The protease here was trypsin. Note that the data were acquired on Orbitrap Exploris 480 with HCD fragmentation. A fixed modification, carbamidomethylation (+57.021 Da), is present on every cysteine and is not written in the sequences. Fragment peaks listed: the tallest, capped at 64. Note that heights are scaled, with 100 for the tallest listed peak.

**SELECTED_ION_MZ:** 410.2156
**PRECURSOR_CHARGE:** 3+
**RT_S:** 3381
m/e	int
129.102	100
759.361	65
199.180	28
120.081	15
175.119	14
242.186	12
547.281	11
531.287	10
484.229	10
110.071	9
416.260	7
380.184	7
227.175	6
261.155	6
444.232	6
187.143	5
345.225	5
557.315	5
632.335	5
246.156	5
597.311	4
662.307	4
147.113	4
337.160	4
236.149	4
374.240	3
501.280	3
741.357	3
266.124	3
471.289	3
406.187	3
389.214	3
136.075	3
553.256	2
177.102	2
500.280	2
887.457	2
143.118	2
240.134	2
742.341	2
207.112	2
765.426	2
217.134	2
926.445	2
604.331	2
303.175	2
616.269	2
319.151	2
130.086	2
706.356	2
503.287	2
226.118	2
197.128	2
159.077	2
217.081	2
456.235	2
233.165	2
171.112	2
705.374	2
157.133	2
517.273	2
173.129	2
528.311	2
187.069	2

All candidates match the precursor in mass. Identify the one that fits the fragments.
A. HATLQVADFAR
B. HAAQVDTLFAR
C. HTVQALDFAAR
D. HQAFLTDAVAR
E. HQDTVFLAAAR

Answer: D
b and y ions that find a matching peak: 2 for A, 2 for B, 2 for C, 10 for D and 3 for E.

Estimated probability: 90%
Fragment assignments: 175.119 is y1; 246.156 is y2; 345.225 is y3; 416.260 is y4; 531.287 is y5; 632.335 is y6; 266.124 is b2; 337.160 is b3; 484.229 is b4; 597.311 is b5; 319.151 is b3-H2O; 456.235 is a4; 110.071 is Imm-H; 120.081 is Imm-F
Probably mixed in: ILLKPDGTVDR, charge 3, m/z 409.58; its peaks: 227.175 is b2; 389.214 is y3; 547.281 is y5; 662.307 is y6; 759.361 is y7; 887.457 is y8